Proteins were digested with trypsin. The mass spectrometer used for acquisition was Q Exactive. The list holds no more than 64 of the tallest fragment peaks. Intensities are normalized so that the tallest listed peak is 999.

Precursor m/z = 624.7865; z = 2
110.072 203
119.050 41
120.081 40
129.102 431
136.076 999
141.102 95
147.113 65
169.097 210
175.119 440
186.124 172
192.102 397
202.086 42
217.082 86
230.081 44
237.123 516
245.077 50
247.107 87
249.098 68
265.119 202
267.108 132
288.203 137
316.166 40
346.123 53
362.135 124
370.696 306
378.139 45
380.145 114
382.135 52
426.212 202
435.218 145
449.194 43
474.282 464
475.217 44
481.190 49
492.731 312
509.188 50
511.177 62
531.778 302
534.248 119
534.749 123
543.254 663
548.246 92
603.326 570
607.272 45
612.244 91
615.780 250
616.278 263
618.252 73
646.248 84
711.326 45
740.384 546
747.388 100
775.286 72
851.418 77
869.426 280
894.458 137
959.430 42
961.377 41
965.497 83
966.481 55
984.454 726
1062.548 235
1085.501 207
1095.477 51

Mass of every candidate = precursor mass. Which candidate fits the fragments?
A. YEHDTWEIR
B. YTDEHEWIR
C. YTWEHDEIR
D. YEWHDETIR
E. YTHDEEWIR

Chosen: B (YTDEHEWIR).

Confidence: 99%
Assigned peaks: 110.072 -> H immonium, 136.076 -> Y immonium, 175.119 -> y1, 217.082 -> internal-TD, 237.123 -> a2, 245.077 -> internal-DE, 247.107 -> b2-H2O, 249.098 -> internal-EH-H2O, 265.119 -> b2, 267.108 -> internal-EH, 288.203 -> y2, 346.123 -> internal-TDE, 362.135 -> b3-H2O, 370.696 -> y5++, 380.145 -> b3, 382.135 -> internal-DEH, 426.212 -> y6-H2O++, 435.218 -> y6++, 474.282 -> y3, 481.190 -> b7++, 492.731 -> y7++, 509.188 -> b4, 511.177 -> internal-DEHE, 534.248 -> y8-H2O++, 534.749 -> y8-H2O++ isotope, 543.254 -> y8++, 603.326 -> y4, 615.780 -> prec-H2O++, 616.278 -> prec-NH3++, 618.252 -> a5, 646.248 -> b5, 740.384 -> y5, 775.286 -> b6, 851.418 -> y6-H2O, 869.426 -> y6, 961.377 -> b7, 984.454 -> y7, 1085.501 -> y8